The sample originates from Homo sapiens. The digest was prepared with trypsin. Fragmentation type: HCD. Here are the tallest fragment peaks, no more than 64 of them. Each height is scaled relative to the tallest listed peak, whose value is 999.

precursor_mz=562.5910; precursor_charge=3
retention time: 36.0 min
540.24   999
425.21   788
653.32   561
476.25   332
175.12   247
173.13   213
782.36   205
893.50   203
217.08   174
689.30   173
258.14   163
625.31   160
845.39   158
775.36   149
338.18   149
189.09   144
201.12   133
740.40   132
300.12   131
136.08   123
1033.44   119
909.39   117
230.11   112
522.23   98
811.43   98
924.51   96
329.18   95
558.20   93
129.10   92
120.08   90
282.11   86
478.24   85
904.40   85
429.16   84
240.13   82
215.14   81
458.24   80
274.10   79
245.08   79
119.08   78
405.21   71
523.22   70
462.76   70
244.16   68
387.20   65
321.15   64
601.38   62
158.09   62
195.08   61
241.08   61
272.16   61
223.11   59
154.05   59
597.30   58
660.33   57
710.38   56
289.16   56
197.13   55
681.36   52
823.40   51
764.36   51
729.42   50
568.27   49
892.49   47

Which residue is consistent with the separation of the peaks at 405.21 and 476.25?
It works out to 71.04, which fits alanine (A) (residue mass 71.04).

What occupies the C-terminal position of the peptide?
Arginine, written R.

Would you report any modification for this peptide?
Modifications to report: none.

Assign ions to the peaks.
y1 175.12
y2 338.18
y3 425.21
y4 540.24
y5 653.32
y6 782.36
b2 258.14
b3 405.21
b4 476.25
b6 660.33
b7 775.36
b8 904.40
b9 1033.44
y1-NH3 158.09
y2-NH3 321.15
y4-H2O 522.23
y4-NH3 523.22
y6-H2O 764.36
b2-H2O 240.13
b3-H2O 387.20
b4-H2O 458.24
b4-NH3²⁺ 230.11
int(DE-CO) 217.08
int(DE) 245.08
int(PSD-H2O) 282.11
int(PSD) 300.12
int(PSDE) 429.16
int(PSDEE) 558.20
immonium F 120.08
immonium Y 136.08

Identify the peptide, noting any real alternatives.
- KEFAPSDEELDSYR (confidence 99%)

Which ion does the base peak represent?
Ion y4 is the peak at m/z 540.24: the last 4 residues (DSYR), charge 1+.

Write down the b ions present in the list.
b2, b3, b4, b6, b7, b8 and b9.

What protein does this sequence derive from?
Sperm-associated antigen 7 (SPAG7, O75391), residues 109 to 122.